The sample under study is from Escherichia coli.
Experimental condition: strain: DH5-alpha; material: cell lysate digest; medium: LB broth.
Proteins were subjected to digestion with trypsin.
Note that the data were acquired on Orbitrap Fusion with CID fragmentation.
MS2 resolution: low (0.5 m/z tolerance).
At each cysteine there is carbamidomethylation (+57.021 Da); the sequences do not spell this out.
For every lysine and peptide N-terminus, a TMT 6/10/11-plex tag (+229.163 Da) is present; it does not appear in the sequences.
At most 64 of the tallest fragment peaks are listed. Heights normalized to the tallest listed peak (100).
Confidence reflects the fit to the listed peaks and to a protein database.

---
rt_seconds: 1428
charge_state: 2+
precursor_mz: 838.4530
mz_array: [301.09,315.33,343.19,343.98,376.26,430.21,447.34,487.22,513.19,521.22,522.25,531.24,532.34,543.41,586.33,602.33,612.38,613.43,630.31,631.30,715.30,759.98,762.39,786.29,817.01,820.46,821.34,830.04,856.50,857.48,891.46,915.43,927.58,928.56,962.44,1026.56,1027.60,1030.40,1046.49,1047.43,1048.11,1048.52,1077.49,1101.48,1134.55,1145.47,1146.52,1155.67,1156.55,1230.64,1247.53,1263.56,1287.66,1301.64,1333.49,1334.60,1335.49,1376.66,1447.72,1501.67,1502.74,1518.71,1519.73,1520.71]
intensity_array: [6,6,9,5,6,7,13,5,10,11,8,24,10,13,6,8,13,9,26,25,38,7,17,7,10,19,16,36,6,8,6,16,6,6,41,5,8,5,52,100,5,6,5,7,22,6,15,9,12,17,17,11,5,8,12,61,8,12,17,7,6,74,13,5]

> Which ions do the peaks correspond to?
  521.22 y4
  820.46 y7
  1046.49 y9
  1145.47 y10
  1333.49 y12
  343.19 b1
  430.21 b2
  531.24 b3
  630.31 b4
  856.50 b6
  927.58 b7
  1026.56 b8
  1155.67 b9
  1501.67 b12
  513.19 b3-H2O
  612.38 b4-H2O
  315.33 a1
  602.33 a4
  532.34 b3 isotope
  1502.74 b12 isotope

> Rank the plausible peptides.
ISTVPEAVEMQSR
Confidence: firm

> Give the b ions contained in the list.
b1, b2, b3, b4, b6, b7, b8, b9 and b12.